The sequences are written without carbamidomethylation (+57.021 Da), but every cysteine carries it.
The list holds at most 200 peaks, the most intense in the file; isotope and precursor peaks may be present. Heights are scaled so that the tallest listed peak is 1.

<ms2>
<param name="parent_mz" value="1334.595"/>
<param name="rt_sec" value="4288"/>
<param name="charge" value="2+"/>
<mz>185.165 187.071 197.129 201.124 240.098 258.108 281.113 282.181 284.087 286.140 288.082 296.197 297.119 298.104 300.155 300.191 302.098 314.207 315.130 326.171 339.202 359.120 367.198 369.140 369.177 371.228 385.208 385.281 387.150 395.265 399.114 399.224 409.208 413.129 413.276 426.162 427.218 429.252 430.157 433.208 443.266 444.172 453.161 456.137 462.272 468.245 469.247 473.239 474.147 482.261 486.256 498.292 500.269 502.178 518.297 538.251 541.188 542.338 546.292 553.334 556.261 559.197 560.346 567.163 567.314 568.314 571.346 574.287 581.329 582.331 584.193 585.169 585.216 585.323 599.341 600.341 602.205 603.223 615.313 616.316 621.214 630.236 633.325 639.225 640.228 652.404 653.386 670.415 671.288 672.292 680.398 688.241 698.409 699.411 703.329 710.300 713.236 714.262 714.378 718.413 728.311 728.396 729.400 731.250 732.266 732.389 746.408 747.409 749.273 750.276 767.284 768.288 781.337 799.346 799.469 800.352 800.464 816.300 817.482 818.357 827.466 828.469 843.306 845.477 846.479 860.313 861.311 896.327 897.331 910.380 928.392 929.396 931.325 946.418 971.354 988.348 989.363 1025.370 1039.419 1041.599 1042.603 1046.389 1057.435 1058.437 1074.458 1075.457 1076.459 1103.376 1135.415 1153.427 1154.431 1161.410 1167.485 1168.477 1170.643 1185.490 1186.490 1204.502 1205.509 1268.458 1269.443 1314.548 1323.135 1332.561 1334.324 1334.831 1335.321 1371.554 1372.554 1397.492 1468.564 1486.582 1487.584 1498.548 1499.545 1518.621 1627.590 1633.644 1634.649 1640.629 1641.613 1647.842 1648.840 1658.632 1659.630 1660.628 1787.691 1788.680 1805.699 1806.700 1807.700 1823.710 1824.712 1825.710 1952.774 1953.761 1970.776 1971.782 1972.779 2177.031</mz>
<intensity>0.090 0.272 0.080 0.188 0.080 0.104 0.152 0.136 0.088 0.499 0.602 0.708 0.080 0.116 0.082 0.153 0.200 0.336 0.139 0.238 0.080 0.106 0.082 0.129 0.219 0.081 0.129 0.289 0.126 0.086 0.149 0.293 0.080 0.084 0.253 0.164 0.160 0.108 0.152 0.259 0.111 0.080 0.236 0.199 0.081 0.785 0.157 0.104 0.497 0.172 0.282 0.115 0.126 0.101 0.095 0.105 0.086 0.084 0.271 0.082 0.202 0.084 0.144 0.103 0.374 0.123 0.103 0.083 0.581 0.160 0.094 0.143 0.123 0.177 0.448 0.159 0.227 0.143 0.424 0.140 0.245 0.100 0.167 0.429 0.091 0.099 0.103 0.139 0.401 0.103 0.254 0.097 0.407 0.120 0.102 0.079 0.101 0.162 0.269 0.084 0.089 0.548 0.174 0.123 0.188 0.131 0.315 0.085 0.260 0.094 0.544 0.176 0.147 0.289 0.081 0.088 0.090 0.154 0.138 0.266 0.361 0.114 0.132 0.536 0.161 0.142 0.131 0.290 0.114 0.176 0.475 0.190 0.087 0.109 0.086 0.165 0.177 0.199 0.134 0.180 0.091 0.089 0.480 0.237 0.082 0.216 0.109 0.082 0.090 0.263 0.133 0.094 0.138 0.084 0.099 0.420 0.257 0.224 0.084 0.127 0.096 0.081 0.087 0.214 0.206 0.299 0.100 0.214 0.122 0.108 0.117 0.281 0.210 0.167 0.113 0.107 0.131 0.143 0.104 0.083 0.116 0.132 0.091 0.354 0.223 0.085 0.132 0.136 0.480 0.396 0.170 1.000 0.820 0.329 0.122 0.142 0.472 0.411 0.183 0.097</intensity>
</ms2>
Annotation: 201.124: b2; 240.098: int(GAE-H2O); 258.108: int(GAE); 281.113: y2; 282.181: int(SLV-H2O); 284.087: int(EDG-H2O); 286.140: int(VN[Deamidated]A); 288.082: int(DGD); 296.197: b3-H2O; 297.119: int(EQG-H2O); 300.191: int(SLV); 302.098: int(EDG); 314.207: b3; 315.130: int(EQG); 326.171: int(PVE); 359.120: int(GEDG); 369.140: int(EEQ-H2O); 385.208: int(VN[Deamidated]AV); 385.281: a4; 387.150: int(EEQ); 395.265: b4-H2O; 399.224: int(LVN[Deamidated]A); 413.276: b4; 427.218: int(PVET); 430.157: int(QGED); 433.208: int(N[Deamidated]AVF); 443.266: int(VFPV); 444.172: int(EEQG); 453.161: y4; 473.239: int(FPVE); 556.261: int(PVETE); 571.346: a6; 581.329: b6-H2O; 582.331: b6-H2O isotope; 599.341: b6; 600.341: b6 isotope; 621.214: y6-H2O; 639.225: y6; 640.228: y6 isotope; 670.415: a7; 671.288: int(PVETED); 672.292: int(PVETED) isotope; 680.398: b7-H2O; 698.409: b7; 699.411: b7 isotope; 749.273: y7-H2O; 750.276: y7-H2O isotope; 767.284: y7; 768.288: y7 isotope; 817.482: a8; 827.466: b8-H2O; 828.469: b8-H2O isotope; 845.477: b8; 846.479: b8 isotope; 896.327: y8; 897.331: y8 isotope; 1025.370: y9; 1041.599: b10; 1042.603: b10 isotope; 1135.415: y11-H2O; 1153.427: y11; 1154.431: y11 isotope; 1170.643: b11; 1268.458: y12; 1397.492: y13; 1498.548: y14; 1499.545: y14 isotope; 1627.590: y15; 1805.699: y17-H2O; 1806.700: y17-H2O isotope; 1807.700: y17-H2O 2nd isotope; 1823.710: y17; 1824.712: y17 isotope; 1825.710: y17 2nd isotope; 1952.774: y18-H2O; 1953.761: y18-H2O isotope; 1970.776: y18; 1971.782: y18 isotope; 1972.779: y18 2nd isotope
Hits:
* LSLVN[Deamidated]AVFPVETEDGAEEQGEDGDF: secure
Modifications: deamidation on N5
Molecular formula: C115H170N26O47
Backbone bonds with an ion: 17 of 24
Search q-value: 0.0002
Species: Synechocystis sp.

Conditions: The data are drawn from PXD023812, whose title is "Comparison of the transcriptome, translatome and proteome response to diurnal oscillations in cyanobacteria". The sample comes from Synechocystis sp. PCC 6803 substr. GT-I. Sample conditions: strain: PCC 6803 substrain GT-I; material: cells; medium: BG-11; setting: turbidostat photobioreactor, artificial day-night light regime, 7% CO2. The enzyme used for digestion was trypsin. MS instrument: Q Exactive HF | fragmentation: HCD.